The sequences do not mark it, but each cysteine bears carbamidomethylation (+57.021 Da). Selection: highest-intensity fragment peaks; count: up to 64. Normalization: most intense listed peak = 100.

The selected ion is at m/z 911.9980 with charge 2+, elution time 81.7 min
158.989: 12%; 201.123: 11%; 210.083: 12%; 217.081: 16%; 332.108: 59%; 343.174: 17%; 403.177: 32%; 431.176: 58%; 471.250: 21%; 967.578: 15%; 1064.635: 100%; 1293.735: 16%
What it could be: {"SEDVVTQPPANLVAGVVK": "high"}
Formula: C80H135N21O27
Calculated monoisotopic mass: 1821.9836 Da
Error: -1.2 ppm
Intensity explained: 83%
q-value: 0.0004
Residues the ladder does not order: S1-E2, T6-Q7, P9-K18
What each peak is: 1064.64 y11, 332.11 b3, 431.18 b4, 403.18 a4, 217.08 b2, 1293.74 y13, 967.58 y10, 201.12 internal VT

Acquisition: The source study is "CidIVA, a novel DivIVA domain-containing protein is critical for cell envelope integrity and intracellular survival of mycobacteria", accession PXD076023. Sample conditions: organism: Mycobacterium smegmatis; material: cell lysate immunoprecipitate; treatment: anti-FLAG pull-down; time: 12 h growth. Digested with trypsin. Mass spectrometer orbitrap, fragmentation HCD.